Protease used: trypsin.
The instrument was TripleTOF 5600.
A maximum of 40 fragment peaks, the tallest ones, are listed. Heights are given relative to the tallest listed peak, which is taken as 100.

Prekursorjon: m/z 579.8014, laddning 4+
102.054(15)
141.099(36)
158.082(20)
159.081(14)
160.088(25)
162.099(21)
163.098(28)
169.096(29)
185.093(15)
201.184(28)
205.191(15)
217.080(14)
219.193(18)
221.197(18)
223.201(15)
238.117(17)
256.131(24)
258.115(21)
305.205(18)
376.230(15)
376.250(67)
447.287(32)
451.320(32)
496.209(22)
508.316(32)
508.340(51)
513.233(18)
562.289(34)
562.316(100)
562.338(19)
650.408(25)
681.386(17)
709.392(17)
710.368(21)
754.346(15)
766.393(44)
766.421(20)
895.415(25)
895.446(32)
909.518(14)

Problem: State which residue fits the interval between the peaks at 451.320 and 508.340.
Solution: The interval measures 57.020 and matches glycine (G), residue mass 57.021.

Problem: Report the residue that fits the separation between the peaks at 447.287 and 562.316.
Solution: The spacing comes out at 115.029. That corresponds to aspartate (D), residue mass 115.027.

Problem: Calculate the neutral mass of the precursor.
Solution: It comes to 2315.176 Da, via (m/z − 1.00728) × 4.

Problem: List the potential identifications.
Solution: [+304.2054]-AADFGEPASEQTGTAAGK[+304.2054]
ID confidence: confident
Next best: n/a

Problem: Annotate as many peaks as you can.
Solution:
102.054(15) [imm(E)]
141.099(36) [unknown]
158.082(20) [unknown]
159.081(14) [unknown]
160.088(25) [unknown]
162.099(21) [unknown]
163.098(28) [unknown]
169.096(29) [int(PA)]
185.093(15) [unknown]
201.184(28) [unknown]
205.191(15) [unknown]
217.080(14) [unknown]
219.193(18) [unknown]
221.197(18) [unknown]
223.201(15) [unknown]
238.117(17) [int(PAS-H2O)]
256.131(24) [int(PAS)]
258.115(21) [unknown]
305.205(18) [unknown]
376.230(15) [y5++]
376.250(67) [b1]
447.287(32) [b2]
451.320(32) [y1]
496.209(22) [unknown]
508.316(32) [unknown]
508.340(51) [y2]
513.233(18) [int(PASEQ)]
562.289(34) [unknown]
562.316(100) [b3]
562.338(19) [unknown]
650.408(25) [y4]
681.386(17) [a4]
709.392(17) [b4]
710.368(21) [unknown]
754.346(15) [unknown]
766.393(44) [b5]
766.421(20) [unknown]
895.415(25) [unknown]
895.446(32) [b6]
909.518(14) [y7]

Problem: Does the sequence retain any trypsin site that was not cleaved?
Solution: Missed cleavages: none.